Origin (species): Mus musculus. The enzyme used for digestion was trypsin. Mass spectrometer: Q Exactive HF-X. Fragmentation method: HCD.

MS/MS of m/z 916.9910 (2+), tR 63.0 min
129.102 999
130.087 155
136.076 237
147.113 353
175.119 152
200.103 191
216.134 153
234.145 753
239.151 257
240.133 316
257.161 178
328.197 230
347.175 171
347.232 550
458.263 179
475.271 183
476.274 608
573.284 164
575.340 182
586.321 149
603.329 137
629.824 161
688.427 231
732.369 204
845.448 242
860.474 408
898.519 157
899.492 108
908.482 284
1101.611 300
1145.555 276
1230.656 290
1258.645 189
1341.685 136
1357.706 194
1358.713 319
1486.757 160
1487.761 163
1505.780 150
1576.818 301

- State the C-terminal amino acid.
  K (lysine).

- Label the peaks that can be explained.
  147.113 (y(1)), 234.145 (y(2)), 347.232 (y(3)), 476.274 (y(4)), 575.340 (y(5)), 688.427 (y(6)), 860.474 (y(8)), 1101.611 (y(10)), 1230.656 (y(11)), 1358.713 (y(12)), 1505.780 (y(13)), 1576.818 (y(14)), 257.161 (b(2)), 328.197 (b(3)), 475.271 (b(4)), 603.329 (b(5)), 732.369 (b(6)), 845.448 (b(7)), 1145.555 (b(10)), 573.284 (b(10)^2+), 1258.645 (b(11)), 629.824 (b(11)^2+), 1357.706 (b(12)), 1486.757 (b(13)), 129.102 (y(1)-18), 130.087 (y(1)-17), 216.134 (y(2)-18), 458.263 (y(4)-18), 1341.685 (y(12)-17), 1487.761 (y(13)-18), 239.151 (b(2)-18), 240.133 (b(2)-17), 908.482 (p-17^2+), 200.103 (int. QA)

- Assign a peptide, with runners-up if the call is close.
  KQAFQELQGDLVELSK (confidence 0.99)